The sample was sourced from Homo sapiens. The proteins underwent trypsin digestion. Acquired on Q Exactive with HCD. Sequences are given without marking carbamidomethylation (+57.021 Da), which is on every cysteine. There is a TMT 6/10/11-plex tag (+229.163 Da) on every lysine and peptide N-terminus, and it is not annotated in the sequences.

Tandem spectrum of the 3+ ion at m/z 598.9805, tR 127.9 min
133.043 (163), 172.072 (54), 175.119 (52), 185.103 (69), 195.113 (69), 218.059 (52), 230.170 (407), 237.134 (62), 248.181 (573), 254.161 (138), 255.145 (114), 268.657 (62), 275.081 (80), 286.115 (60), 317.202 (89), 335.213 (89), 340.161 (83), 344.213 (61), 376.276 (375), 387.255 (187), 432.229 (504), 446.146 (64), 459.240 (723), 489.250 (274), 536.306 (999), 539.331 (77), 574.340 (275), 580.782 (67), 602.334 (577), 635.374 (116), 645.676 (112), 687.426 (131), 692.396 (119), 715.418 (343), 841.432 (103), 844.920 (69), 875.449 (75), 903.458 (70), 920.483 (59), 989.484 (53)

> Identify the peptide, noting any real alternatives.
SN[Deamidated]GLICGGNGVCK (confidence 99%)

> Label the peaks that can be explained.
536.306 (y2), 602.334 (b4), 432.229 (b2), 230.170 (cleaved tag), 376.276 (y1), 715.418 (b5), 574.340 (a4), 489.250 (b3), 133.043 (C(cam) immonium), 687.426 (a5), 692.396 (y4), 635.374 (y3), 317.202 (b1), 275.081 (internal CGG), 875.449 (b6), 903.458 (y7-NH3), 268.657 (y2++), 286.115 (internal GGNG), 920.483 (y7), 172.072 (internal GN), 989.484 (b8), 218.059 (internal CG)

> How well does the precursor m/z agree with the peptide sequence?
A theoretical m/z of 598.9796 puts the error at +1.5 ppm.